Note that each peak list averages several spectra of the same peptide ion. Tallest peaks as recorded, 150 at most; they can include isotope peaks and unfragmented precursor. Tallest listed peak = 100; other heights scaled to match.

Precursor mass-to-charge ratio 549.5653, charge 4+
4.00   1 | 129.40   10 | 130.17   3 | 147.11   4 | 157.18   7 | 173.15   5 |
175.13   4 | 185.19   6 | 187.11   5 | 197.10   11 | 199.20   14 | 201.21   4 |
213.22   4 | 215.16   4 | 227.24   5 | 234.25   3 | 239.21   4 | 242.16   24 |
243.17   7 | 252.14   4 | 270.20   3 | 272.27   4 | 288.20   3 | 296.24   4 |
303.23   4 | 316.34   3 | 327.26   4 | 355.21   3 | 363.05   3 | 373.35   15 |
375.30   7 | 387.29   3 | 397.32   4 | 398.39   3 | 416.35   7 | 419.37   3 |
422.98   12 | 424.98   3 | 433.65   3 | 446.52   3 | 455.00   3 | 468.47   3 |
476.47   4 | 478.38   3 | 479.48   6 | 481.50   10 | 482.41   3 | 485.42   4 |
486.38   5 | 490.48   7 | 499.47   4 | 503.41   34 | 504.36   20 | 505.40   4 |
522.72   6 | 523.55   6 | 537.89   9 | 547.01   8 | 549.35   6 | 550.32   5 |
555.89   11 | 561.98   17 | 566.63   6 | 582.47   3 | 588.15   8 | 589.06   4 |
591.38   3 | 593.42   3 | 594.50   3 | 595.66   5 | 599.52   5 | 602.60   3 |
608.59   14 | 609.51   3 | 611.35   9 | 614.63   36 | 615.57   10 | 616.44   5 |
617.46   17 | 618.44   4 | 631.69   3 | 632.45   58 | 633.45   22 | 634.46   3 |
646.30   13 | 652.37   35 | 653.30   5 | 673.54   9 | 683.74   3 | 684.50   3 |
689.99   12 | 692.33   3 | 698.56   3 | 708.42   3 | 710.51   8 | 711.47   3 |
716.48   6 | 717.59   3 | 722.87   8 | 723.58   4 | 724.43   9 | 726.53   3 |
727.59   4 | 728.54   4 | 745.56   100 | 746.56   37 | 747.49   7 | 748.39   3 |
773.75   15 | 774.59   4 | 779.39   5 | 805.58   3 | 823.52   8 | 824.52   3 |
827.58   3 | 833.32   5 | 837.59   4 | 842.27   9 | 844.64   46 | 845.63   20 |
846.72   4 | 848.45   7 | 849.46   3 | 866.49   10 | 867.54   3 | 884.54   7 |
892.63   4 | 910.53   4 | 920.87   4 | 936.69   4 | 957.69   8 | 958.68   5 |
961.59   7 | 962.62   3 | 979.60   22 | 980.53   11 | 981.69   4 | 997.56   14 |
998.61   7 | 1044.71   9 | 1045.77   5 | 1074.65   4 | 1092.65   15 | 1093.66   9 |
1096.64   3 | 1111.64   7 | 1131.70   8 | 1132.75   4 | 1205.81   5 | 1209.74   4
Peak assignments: y1 at 147.11; b3 at 242.16; y2 at 303.23; b4 at 355.21; y6++ at 373.35; y3 at 416.35; y7++ at 422.98; y4 at 503.41; y15+++ at 561.98; y17+++ at 614.63; y5 at 632.45; y5 13C at 633.45; y18+++ at 652.37; y12++ at 673.54; y19+++ at 689.99; y6 at 745.56; y6 13C at 746.56; y14++ or b16-H2O++ at 773.75; y15++ at 842.27; y7 at 844.64; y7 13C at 845.63; y8 at 957.69; y8 13C at 958.68; y9 at 1044.71; y9 13C at 1045.77; y10 at 1131.70; y10 13C at 1132.75
Possible peptides:
#1 GALLGTHTVDVSSLVLESLRK (very strong, 99%)
PTMs: none | Elemental formula: C96H167N27O31 | Bonds covered: 15 of 20 | Residues the ladder does not order: G1-A2, G5-T6, H7-V9, D10-V11

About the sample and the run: Species of origin: Zea mays. Fragmented using HCD. Expect fragment mass errors of up to 0.5 m/z.